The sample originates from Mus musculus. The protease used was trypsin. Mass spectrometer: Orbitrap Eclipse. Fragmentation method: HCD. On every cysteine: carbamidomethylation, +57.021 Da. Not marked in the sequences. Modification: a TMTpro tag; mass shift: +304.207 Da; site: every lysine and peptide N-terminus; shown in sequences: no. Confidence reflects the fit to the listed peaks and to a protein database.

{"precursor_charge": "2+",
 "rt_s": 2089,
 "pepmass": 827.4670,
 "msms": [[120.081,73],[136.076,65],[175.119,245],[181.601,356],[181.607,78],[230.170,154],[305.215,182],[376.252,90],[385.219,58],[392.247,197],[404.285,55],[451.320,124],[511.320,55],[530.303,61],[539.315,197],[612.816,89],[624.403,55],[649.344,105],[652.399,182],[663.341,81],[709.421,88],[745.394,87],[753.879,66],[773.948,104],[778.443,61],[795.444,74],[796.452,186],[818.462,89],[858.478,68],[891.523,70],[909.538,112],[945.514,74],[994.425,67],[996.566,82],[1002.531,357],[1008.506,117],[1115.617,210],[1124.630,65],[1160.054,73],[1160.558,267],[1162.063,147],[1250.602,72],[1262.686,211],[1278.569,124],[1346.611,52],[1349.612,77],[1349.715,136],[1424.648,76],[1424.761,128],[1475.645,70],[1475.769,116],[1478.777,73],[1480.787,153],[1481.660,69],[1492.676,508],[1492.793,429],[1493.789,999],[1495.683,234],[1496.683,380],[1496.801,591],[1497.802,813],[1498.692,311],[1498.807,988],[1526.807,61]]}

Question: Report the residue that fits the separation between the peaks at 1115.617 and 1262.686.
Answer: A difference of 147.069 is observed; it matches phenylalanine (F), residue mass 147.068.

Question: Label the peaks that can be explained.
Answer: 175.119 is y1 | 530.303 is y4 | 745.394 is y6 | 858.478 is y7 | 945.514 is y8 | 1002.531 is y9 | 1115.617 is y10 | 1262.686 is y11 | 392.247 is b1 | 539.315 is b2 | 652.399 is b3 | 709.421 is b4 | 796.452 is b5 | 909.538 is b6 | 996.566 is b7 | 1124.630 is b8 | 385.219 is y3-17 | 778.443 is b5-18 | 891.523 is b6-18 | 511.320 is a2 | 624.403 is a3 | 818.462 is prec-18(2+) | 120.081 is immonium F | 305.215 is whole tag

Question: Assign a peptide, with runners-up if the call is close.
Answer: SFLGSISQQNIR [almost certain, 99%]

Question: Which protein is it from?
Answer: PIH1 domain-containing protein 1 (Pih1d1, Q9CQJ2), residues 169 to 180.

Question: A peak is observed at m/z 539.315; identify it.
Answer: The identity of the m/z 539.315 peak is b2: the first 2 residues (SF), charge 1+.